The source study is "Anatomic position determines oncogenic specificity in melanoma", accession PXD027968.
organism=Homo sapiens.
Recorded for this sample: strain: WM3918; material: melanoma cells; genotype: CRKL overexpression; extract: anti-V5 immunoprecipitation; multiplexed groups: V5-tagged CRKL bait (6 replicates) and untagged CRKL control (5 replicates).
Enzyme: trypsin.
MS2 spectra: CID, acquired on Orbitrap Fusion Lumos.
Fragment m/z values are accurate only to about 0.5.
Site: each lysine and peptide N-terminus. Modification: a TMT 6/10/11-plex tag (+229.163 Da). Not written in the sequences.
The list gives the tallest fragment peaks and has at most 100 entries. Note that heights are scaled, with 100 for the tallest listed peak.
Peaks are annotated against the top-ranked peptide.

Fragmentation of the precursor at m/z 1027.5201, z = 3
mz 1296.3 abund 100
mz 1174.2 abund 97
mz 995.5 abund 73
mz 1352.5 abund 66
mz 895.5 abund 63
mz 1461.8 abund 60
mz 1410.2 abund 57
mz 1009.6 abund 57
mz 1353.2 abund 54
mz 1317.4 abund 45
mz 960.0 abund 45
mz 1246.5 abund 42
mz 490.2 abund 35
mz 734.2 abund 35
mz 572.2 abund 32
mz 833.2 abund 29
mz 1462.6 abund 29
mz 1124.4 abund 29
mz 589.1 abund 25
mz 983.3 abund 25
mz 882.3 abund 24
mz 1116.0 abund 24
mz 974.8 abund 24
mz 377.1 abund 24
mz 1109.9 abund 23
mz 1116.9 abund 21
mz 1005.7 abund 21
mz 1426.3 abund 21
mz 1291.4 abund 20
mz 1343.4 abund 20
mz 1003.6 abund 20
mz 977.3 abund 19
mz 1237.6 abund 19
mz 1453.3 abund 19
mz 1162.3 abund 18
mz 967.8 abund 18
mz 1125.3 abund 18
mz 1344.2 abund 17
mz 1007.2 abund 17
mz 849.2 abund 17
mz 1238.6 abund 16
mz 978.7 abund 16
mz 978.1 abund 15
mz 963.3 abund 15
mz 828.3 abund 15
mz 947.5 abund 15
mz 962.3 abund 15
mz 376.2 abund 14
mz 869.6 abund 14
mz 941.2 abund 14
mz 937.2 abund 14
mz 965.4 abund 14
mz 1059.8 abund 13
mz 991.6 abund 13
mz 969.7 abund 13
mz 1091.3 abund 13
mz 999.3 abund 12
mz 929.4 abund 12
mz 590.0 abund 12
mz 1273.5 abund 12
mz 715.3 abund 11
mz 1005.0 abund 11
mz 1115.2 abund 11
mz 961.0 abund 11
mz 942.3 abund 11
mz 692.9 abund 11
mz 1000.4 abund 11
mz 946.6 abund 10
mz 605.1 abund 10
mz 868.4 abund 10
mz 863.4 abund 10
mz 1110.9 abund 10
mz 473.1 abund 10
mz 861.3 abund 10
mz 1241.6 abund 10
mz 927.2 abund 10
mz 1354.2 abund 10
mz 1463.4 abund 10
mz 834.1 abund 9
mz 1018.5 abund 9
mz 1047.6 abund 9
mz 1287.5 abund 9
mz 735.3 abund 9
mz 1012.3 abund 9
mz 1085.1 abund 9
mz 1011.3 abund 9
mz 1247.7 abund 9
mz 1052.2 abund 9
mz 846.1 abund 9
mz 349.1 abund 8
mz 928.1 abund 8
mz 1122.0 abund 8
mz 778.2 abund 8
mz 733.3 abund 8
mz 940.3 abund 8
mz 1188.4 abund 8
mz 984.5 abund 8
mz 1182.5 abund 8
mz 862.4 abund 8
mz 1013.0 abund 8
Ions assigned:
a(1) 349.1
y(1) 376.2
b(1) 377.1
y(2)-NH3 473.1
y(2) 490.2
b(3) 589.1
b(3) isotope 590.0
y(3) 605.1
y(4) 734.2
y(4) isotope 735.3
b(5) 833.2
b(5) isotope 834.1
y(5) 849.2
y(11)++ 882.3
b(11)++ 895.5
b(12)++ 960.0
b(6) 962.3
b(13)++ 995.5
y(13)++ 1003.6
b(14)++ 1052.2
y(14)++ 1059.8
y(7) 1091.3
y(15)++ 1124.4
y(8) 1162.3
b(16)++ 1174.2
y(16)++ 1182.5
b(8) 1188.4
y(17)++ 1246.5
y(9) 1291.4
b(18)++ 1296.3
b(9) 1317.4
y(19)++ 1352.5
b(19)++ 1353.2
Top candidate: FPDEDEILEKDEALEDEDNK, confident, 99%
Monoisotopic mass: 3079.5330 Da; Bonds covered: 17 of 19; Species: Homo sapiens